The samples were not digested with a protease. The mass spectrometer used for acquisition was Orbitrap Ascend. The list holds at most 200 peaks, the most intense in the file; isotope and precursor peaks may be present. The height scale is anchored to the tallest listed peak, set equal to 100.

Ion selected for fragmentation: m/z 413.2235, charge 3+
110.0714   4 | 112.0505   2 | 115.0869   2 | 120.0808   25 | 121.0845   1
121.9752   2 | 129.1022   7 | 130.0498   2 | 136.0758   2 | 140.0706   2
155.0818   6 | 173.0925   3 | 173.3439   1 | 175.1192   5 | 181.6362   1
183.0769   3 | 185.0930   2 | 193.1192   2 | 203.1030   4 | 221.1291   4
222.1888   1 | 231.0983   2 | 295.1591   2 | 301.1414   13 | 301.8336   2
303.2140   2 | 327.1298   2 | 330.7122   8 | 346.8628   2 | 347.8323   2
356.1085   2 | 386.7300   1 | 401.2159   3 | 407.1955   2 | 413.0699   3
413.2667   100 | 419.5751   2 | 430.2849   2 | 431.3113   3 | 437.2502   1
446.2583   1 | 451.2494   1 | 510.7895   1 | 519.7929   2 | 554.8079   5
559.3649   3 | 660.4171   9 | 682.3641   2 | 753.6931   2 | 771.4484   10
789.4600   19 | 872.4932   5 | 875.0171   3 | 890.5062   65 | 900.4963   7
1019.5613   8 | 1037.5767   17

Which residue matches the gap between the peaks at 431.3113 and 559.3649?
The peaks are 128.0536 apart, matching glutamine (Q) with residue mass 128.0586.

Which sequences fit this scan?
EAFTETQKKR (99%)

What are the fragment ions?
  175.1192 y1+
  303.2140 y2+
  431.3113 y3+
  559.3649 y4+
  660.4171 y5+
  330.7122 y5++
  789.4600 y6+
  890.5062 y7+
  1037.5767 y8+
  554.8079 y9++
  771.4484 y6-H2O+
  872.4932 y7-H2O+
  1019.5613 y8-H2O+
  183.0769 b2-H2O+
  173.0925 a2+
  203.1030 TE-CO internal
  231.0983 TE internal
  120.0808 Imm-F
  121.0845 Imm-F isotope